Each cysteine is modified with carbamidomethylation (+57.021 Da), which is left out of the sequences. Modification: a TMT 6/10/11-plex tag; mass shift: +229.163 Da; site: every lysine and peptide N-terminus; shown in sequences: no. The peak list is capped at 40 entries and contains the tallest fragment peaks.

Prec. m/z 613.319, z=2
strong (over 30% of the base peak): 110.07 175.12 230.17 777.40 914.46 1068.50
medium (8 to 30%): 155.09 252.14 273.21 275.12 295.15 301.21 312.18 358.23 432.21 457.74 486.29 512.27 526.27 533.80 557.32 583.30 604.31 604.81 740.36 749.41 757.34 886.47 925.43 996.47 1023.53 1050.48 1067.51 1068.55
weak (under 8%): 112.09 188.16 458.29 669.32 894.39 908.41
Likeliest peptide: AGQAGYHHR
Match probability: 0.90
Competing matches: none
Chemical formula: C50[13C]4H81N18[15N]O14
Monoisotopic mass: 1224.6315 Da
Bond coverage: 7 of 8
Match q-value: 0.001
Precursor neutral mass: 1224.623 Da
Peak assignments:
110.07,H immonium
112.09,R-NH3 immonium
175.12,y_1
230.17,cleaved tag
273.21,a_1
275.12,internal HH
295.15,y_2-NH3
301.21,b_1
312.18,y_2
358.23,b_2
432.21,y_3-NH3
457.74,b_7 2+
458.29,a_3
486.29,b_3
526.27,b_8 2+
557.32,b_4
604.31,precursor-H2O 2+
604.81,precursor-NH3 2+
669.32,y_5
740.36,y_6
749.41,a_6
777.40,b_6
886.47,a_7
908.41,y_8-NH3
914.46,b_7
925.43,y_8

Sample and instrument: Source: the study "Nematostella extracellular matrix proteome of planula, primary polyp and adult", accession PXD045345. Organism of origin: Nematostella vectensis. Experimental condition: material: decellularized mesoglea (extracellular matrix). The digestion used trypsin. MS/MS acquired on Q Exactive.